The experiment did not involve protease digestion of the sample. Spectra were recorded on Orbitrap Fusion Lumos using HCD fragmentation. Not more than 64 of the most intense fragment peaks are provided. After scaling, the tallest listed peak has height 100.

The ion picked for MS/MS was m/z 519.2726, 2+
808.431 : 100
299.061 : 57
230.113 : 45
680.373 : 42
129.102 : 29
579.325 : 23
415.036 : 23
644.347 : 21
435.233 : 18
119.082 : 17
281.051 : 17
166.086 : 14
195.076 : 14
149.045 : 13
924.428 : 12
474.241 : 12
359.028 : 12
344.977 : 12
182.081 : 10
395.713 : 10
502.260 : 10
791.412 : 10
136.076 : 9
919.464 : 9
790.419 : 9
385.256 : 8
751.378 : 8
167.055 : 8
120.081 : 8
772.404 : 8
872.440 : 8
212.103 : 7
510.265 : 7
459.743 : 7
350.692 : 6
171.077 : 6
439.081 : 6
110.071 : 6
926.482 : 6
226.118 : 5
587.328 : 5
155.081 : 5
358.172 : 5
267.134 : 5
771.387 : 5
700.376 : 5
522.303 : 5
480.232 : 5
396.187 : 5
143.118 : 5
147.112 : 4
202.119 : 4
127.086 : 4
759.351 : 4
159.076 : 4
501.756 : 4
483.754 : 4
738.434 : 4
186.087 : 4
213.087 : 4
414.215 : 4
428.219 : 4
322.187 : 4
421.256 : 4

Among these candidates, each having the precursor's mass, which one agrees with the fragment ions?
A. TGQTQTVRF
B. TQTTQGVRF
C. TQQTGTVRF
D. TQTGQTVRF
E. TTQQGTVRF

C. How many b and y ions match? 5 for A, 5 for B, 9 for C, 6 for D and 5 for E.

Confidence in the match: confident, 99%
Annotated peaks: 120.08 (imm. F); 159.08 (internal TG); 166.09 (y1); 202.12 (a2); 212.10 (b2-H2O); 213.09 (b2-NH3); 230.11 (b2); 322.19 (y2); 358.17 (b3); 395.71 (y7-H2O++); 421.26 (y3); 428.22 (b8-NH3++); 459.74 (y8-H2O++); 510.27 (prec-H2O++); 522.30 (y4); 579.33 (y5); 680.37 (y6); 790.42 (y7-H2O); 808.43 (y7); 919.46 (y8-NH3)